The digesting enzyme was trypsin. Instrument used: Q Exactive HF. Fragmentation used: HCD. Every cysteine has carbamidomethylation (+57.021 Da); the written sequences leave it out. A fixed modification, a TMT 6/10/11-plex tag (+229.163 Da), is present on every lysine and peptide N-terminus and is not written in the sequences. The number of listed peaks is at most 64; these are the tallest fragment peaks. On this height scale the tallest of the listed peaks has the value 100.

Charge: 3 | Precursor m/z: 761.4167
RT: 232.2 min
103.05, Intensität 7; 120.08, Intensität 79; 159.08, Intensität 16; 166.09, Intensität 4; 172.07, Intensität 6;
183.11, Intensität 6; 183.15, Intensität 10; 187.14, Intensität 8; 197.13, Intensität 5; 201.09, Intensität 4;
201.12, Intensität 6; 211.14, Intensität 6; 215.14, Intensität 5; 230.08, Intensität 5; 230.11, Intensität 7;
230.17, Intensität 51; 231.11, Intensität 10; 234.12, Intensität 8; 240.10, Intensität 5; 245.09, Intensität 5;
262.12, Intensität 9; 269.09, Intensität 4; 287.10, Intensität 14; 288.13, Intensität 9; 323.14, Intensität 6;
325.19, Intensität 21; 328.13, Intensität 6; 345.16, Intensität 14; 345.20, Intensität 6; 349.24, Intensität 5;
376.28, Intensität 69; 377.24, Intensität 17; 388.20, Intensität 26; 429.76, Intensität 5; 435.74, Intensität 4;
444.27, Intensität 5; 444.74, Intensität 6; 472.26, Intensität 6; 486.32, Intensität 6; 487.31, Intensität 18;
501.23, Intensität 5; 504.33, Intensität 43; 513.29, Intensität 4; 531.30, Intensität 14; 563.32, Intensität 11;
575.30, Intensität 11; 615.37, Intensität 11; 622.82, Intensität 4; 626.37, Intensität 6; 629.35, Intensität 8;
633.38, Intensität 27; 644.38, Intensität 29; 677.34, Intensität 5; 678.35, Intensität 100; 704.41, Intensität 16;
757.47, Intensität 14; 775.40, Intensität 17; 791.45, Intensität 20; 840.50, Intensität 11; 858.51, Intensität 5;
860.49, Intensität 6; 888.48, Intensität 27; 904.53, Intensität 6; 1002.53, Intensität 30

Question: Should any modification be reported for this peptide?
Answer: Nope.

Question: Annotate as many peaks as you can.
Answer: 376.28 -> y1 +K; 504.33 -> y2 +Q; 633.38 -> y3 +E; 704.41 -> y4 +A; 791.45 -> y5 +S; 904.53 -> y6 +L; 377.24 -> b1 +F; 563.32 -> b2 +W; 678.35 -> b3 +D; 775.40 -> b4 +P; 888.48 -> b5 +L; 1002.53 -> b6 +N; 486.32 -> y2-H2O; 487.31 -> y2-NH3; 615.37 -> y3-H2O; 349.24 -> a1; 860.49 -> a5; 159.08 -> internal-TG; 183.11 -> internal-LS-H2O; 183.15 -> internal-PL-CO; 201.09 -> internal-AE; 201.12 -> internal-LS; 211.14 -> internal-PL; 230.11 -> internal-TGA; 234.12 -> internal-NF-CO; 262.12 -> internal-NF; 325.19 -> internal-PLN; 472.26 -> internal-PLNF; 120.08 -> immonium F; 230.17 -> tag ion

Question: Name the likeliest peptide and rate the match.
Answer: FWDPLNFTGALSAEQK
Posterior probability: 99%